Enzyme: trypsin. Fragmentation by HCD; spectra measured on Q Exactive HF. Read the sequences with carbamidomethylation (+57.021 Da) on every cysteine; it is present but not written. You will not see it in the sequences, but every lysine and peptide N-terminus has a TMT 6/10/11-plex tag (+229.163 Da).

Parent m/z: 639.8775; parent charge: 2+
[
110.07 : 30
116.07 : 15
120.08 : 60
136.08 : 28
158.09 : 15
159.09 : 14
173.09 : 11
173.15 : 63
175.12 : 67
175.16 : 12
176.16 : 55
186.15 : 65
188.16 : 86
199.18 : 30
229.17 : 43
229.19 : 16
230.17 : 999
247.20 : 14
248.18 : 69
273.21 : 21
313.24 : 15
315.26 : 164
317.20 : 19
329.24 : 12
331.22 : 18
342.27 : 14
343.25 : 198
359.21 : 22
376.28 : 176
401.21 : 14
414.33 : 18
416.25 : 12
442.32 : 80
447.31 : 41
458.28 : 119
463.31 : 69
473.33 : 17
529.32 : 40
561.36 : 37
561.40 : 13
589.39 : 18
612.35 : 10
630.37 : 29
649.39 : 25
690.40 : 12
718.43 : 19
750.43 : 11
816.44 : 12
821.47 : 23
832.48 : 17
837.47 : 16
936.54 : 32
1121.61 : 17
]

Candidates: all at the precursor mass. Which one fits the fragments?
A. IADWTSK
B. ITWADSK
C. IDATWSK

Answer: C
Matched b and y ions stand at 6 for A, 4 for B and 10 for C.

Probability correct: 0.99
Identified fragments: 159.09 imm(W), 230.17 whole tag, 315.26 a1, 343.25 b1, 376.28 y1, 458.28 b2, 463.31 y2, 529.32 b3, 612.35 b4-18, 630.37 b4, 649.39 y3, 750.43 y4, 816.44 b5, 821.47 y5